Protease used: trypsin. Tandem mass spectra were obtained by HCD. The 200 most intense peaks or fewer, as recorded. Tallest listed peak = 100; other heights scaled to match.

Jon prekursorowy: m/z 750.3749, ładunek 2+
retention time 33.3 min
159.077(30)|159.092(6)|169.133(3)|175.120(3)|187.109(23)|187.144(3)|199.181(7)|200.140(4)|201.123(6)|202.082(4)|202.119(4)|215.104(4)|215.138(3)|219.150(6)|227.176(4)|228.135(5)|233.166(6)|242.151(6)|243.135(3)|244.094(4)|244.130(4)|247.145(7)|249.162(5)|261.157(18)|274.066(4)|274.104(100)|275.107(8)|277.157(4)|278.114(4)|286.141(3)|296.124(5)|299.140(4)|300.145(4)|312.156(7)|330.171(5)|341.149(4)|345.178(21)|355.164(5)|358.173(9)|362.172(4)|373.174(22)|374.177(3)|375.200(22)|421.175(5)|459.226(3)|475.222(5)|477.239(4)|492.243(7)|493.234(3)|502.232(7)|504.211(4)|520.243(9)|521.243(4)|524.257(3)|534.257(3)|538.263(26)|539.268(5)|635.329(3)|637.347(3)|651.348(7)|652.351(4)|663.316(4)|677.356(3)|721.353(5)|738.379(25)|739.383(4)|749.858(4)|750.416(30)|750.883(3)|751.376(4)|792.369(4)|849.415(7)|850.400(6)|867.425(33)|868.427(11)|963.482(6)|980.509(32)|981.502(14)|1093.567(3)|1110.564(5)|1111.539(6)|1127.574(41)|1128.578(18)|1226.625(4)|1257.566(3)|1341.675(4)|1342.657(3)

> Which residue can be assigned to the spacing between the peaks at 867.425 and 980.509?
The step is 113.084; leucine or isoleucine (L/I) has residue mass 113.084 and matches it.

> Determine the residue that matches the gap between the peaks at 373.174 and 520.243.
The observed gap, 147.069, agrees with the residue mass of phenylalanine (F), 147.068.

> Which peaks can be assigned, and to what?
| m/z | ion |
|---|---|
| 261.16 | y2 |
| 375.20 | y3 |
| 538.26 | y4 |
| 651.35 | y5 |
| 738.38 | y6 |
| 867.43 | y7 |
| 980.51 | y8 |
| 1127.57 | y9 |
| 1341.68 | y11 |
| 159.08 | b2 |
| 274.10 | b3 |
| 373.17 | b4 |
| 520.24 | b5 |
| 244.13 | y2-NH3 |
| 358.17 | y3-NH3 |
| 721.35 | y6-NH3 |
| 850.40 | y7-NH3 |
| 963.48 | y8-NH3 |
| 355.16 | b4-H2O |
| 502.23 | b5-H2O |
| 345.18 | a4 |
| 187.11 | int DV-CO |
| 201.12 | int SL |
| 215.10 | int DV |
| 215.14 | int IE-CO |
| 219.15 | int VF-CO |
| 243.14 | int IE |
| 247.15 | int VF |
| 249.16 | int LY-CO |
| 277.16 | int LY |
| 278.11 | int YN |
| 286.14 | int ADV |
| 362.17 | int DVF |
| 477.24 | int FIES |
| 493.23 | int ESLY |
| 275.11 | b3 isotope |
| 374.18 | b4 isotope |
| 521.24 | b5 isotope |
| 539.27 | y4 isotope |
| 652.35 | y5 isotope |
| 739.38 | y6 isotope |
| 868.43 | y7 isotope |
| 1128.58 | y9 isotope |

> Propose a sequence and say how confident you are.
SADVFIESLYNNK (confident)

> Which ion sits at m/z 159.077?
Peak m/z 159.077 -> b2: the first 2 residues (SA), charge 1+.

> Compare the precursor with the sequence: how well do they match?
The calculated m/z comes out at 750.3725, for an error of +3.2 ppm.

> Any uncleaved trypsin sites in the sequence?
Missed sites: 0.